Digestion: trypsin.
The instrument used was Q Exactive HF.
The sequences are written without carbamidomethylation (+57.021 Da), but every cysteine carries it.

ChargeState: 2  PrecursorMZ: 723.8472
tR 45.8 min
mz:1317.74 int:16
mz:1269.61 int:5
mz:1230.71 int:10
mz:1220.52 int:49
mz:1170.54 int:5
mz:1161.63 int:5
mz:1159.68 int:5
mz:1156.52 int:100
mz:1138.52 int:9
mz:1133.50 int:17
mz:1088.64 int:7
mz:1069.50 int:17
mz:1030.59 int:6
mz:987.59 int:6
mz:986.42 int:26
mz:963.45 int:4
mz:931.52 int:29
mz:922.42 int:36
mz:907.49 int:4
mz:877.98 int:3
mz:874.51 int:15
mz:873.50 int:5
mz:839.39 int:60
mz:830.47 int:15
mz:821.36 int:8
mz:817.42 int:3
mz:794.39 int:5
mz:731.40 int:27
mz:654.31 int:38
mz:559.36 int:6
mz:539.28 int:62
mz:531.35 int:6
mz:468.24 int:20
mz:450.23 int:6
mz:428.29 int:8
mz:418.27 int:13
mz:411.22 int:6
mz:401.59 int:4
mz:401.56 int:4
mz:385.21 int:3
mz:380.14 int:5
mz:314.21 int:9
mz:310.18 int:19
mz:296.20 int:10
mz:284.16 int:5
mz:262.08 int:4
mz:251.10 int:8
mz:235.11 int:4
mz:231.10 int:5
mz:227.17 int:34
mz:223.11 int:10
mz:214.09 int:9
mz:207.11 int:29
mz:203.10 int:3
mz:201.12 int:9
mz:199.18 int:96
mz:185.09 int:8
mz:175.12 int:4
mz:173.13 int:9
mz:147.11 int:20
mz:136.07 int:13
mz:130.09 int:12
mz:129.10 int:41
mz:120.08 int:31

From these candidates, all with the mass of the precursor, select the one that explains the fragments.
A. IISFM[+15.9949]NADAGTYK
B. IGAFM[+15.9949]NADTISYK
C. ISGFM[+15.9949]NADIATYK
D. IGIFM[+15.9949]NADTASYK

A.

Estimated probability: 0.99
Peak assignments:
1156.52 → y11-CH4SO
199.18 → a2
539.28 → y5
839.39 → y8
1220.52 → y11
129.10 → y1-H2O
654.31 → y6
922.42 → y9-CH4SO
227.17 → b2
120.08 → imm(F)
207.11 → int SF-CO
986.42 → y9
468.24 → y4
147.11 → y1
310.18 → y2
1069.50 → y10-CH4SO
1133.50 → y10
136.07 → imm(Y)
130.09 → y1-NH3
296.20 → b3-H2O
314.21 → b3
201.12 → int IS
173.13 → int IS-CO
450.23 → y4-H2O
411.22 → y3
1269.61 → y12-CH4SO
262.08 → int M[+15.9949]N
235.11 → int SF